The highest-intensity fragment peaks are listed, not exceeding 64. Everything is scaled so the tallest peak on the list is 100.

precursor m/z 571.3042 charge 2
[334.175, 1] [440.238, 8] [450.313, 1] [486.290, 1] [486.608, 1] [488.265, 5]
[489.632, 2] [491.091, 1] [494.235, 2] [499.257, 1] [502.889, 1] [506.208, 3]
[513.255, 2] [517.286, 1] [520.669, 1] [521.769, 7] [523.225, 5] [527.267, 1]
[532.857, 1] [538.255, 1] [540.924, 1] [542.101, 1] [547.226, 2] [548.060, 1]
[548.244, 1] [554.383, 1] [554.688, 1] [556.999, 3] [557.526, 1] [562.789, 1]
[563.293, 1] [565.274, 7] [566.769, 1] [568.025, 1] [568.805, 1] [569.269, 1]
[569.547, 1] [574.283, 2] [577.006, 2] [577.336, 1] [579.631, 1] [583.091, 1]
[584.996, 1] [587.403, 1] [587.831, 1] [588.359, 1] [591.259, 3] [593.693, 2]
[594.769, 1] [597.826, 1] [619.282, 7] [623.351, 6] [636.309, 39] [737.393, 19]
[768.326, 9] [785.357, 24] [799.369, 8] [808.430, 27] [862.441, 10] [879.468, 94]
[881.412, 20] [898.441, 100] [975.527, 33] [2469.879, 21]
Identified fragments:
| m/z | ion |
|---|---|
| 334.175 | b3 |
| 440.238 | y8++ |
| 486.290 | y4 |
| 494.235 | internal NHEI |
| 513.255 | y9-NH3++ |
| 521.769 | y9++ |
| 562.789 | p-NH3++ |
| 563.293 | p-NH3++ iso1 |
| 623.351 | y5 |
| 737.393 | y6 |
| 768.326 | b7-NH3 |
| 785.357 | b7 |
| 808.430 | y7 |
| 862.441 | y8-NH3 |
| 879.468 | y8 |
| 881.412 | b8-NH3 |
| 898.441 | b8 |
Possible sequences:
#1 VYAANHEIPK [0.99]
Molecular formula: C52H80N14O15; Calculated mass: 1140.5928 Da; Precursor error: +1.0 ppm; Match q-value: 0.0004; Precursor neutral mass: 1140.594 Da; Order not fixed by the main ion series: P9-K10

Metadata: Source species: Clostridioides difficile 630. The study compares the proteomes of Peptoclostridium difficile vegetative cells and spores. 15N-labelled vegetative cells are mixed with unlabelled spores for relative quantification of proteins shared or specific to each cell form. Sample details: strain: 630; method: 15N metabolic labelling; ZIC-HILIC fractionation; nanoLC FT-ICR MS/MS. Proteins were subjected to digestion with trypsin.